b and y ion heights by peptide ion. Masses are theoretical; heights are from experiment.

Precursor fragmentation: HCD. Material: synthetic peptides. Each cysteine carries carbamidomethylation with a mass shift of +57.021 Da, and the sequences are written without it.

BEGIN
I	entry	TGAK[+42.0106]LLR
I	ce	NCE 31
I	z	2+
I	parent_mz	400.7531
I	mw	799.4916
#mz	intensity	Ion
159.076	59	b2
175.119	41	y1
230.114	7	b3
286.200	22	y4^2+
288.203	40	y2
321.719	16	y5^2+
350.229	8	y6^2+
400.219	7	b4
401.287	92	y3
513.303	2	b5
571.393	90	y4
642.430	79	y5
699.451	100	y6
END

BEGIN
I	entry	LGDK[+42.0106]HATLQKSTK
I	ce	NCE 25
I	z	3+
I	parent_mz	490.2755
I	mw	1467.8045
#mz	intensity	Ion
147.113	4	y1
171.113	5	b2
248.160	2	y2
286.140	3	b3
297.156	6	b5^2+
332.674	5	b6^2+
335.193	3	y3
383.198	3	b7^2+
403.243	2	y7^2+
438.761	4	y8^2+
463.287	3	y4
507.291	5	y9^2+
591.346	5	y5
592.343	13	y10^2+
593.304	4	b5
611.333	2	b11^2+
649.857	19	y11^2+
661.857	2	b12^2+
678.367	100	y12^2+
704.430	5	y6
765.389	2	b7
805.478	5	y7
876.515	3	y8
END

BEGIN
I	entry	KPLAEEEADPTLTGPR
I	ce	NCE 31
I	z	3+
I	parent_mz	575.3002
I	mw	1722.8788
#mz	intensity	Ion
175.119	6	y1
226.155	7	b2
272.172	6	y2
329.193	34	y3
334.684	2	b6^2+
339.239	13	b3
371.216	71	y7^2+
399.206	7	b7^2+
410.276	13	b4
428.730	3	y8^2+
430.241	88	y4
434.724	2	b8^2+
492.238	6	b9^2+
539.319	19	b5
543.325	64	y5
591.288	3	b11^2+
644.373	49	y6
668.361	30	b6
741.425	100	y7
797.404	43	b7
798.399	17	y15^2+
856.452	12	y8
868.441	21	b8
927.489	5	y9
983.468	59	b9
1181.568	5	b11
END

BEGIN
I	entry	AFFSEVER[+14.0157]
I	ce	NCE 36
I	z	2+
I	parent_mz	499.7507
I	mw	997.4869
#mz	intensity	Ion
189.135	33	y1
219.113	33	b2
318.177	6	y2
366.181	1	b3
417.246	24	y3
546.288	27	y4
633.320	100	y5
780.389	97	y6
927.457	2	y7
END

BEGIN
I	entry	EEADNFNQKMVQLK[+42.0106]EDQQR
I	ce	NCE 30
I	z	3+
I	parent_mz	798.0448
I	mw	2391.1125
#mz	intensity	Ion
175.119	17	y1
259.092	32	b2
303.178	11	y2
423.209	12	y6^2+
431.236	43	y3
445.157	2	b4
479.751	11	y7^2+
538.736	4	b9^2+
543.781	2	y8^2+
546.263	40	y4
559.199	2	b5
604.256	2	b10^2+
653.790	2	b11^2+
675.306	100	y5
706.268	2	b6
722.882	17	y11^2+
786.912	8	y12^2+
820.311	2	b7
843.933	27	y13^2+
845.411	95	y6
917.467	20	y14^2+
948.369	6	b8
958.495	83	y7
974.489	25	y15^2+
1032.002	21	y16^2+
1067.521	34	y17^2+
1086.554	69	y8
1132.042	2	y18^2+
1185.622	27	y9
1207.505	10	b10
1306.573	8	b11
1316.663	22	y10
1444.758	7	y11
1547.716	4	b13
END

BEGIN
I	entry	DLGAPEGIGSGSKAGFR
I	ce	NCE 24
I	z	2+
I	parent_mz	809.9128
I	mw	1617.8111
#mz	intensity	Ion
229.118	2	b2
286.140	13	b3
357.177	8	b4
379.209	1	y3
450.246	2	y4
518.780	2	y11^2+
583.272	1	b6
631.828	62	y13^2+
640.294	1	b7
667.347	5	y14^2+
695.857	13	y15^2+
722.394	2	y7
752.399	12	y16^2+
753.378	3	b8
809.426	33	y8
810.399	100	b9
866.448	13	y9
979.532	1	y10
1036.553	5	y11
1165.596	1	y12
1262.649	21	y13
END

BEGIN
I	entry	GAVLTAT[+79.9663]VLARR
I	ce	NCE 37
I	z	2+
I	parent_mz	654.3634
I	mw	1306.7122
#mz	intensity	Ion
129.066	6	b2
175.119	62	y1
228.134	100	b3
331.220	3	y2
341.218	19	b4
402.257	10	y3
442.266	9	b5
484.258	7	y8^2+
513.303	3	b6
515.341	20	y4
540.800	7	y9^2+
866.461	3	y7
967.508	8	y8
1080.593	4	y9
END

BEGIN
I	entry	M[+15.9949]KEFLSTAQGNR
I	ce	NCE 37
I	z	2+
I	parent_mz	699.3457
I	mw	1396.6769
#mz	intensity	Ion
175.119	18	y1
276.138	32	b2
346.183	9	y3
405.180	26	b3
474.242	8	y4
545.279	17	y5
646.327	24	y6
733.359	89	y7
846.443	64	y8
993.511	100	y9
1122.554	83	y10
END

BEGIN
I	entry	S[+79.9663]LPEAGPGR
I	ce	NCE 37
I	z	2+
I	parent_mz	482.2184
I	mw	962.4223
#mz	intensity	Ion
175.119	8	y1
329.193	8	y3
342.177	68	y7^2+
386.215	29	y4
457.252	100	y5
586.294	83	y6
683.347	74	y7
796.431	1	y8
END

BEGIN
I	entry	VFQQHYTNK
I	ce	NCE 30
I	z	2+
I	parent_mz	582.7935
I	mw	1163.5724
#mz	intensity	Ion
147.113	20	y1
247.144	24	b2
261.156	28	y2
362.203	22	y3
375.203	13	b3
459.725	19	y7^2+
525.267	32	y4
533.259	100	y8^2+
640.320	14	b5
662.326	37	y5
790.384	37	y6
803.383	14	b6
904.431	11	b7
918.443	69	y7
1018.474	10	b8
1065.511	21	y8
END

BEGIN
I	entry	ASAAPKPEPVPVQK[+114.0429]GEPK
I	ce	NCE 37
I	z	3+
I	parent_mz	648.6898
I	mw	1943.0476
#mz	intensity	Ion
147.113	9	y1
159.076	18	b2
230.114	21	b3
244.166	52	y2
301.151	15	b4
373.208	1	y3
376.701	4	b8^2+
398.203	4	b5
425.227	5	b9^2+
430.230	19	y4
450.251	1	y7^2+
498.777	33	y8^2+
523.287	17	b11^2+
526.298	3	b6
596.838	2	y10^2+
623.351	4	b7
672.367	30	y5
709.886	2	y12^2+
752.394	96	b8
773.933	2	y13^2+
800.426	31	y6
822.459	1	y14^2+
849.446	6	b9
899.495	23	y7
948.515	25	b10
996.547	100	y8
1095.616	1	y9
1192.668	7	y10
1418.764	7	y12
END

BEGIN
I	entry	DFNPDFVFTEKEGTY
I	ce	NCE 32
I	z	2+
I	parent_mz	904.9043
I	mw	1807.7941
#mz	intensity	Ion
182.081	30	y1
263.103	96	b2
283.129	20	y2
340.150	3	y3
377.146	44	b3
469.193	6	y4
474.198	23	b4
589.225	10	b5
597.288	67	y5
716.835	20	y12^2+
726.330	33	y6
736.294	14	b6
827.378	60	y7
835.362	10	b7
974.447	100	y8
982.430	1	b8
1073.515	36	y9
1083.478	2	b9
1220.583	19	y10
1335.610	6	y11
1432.663	12	y12
END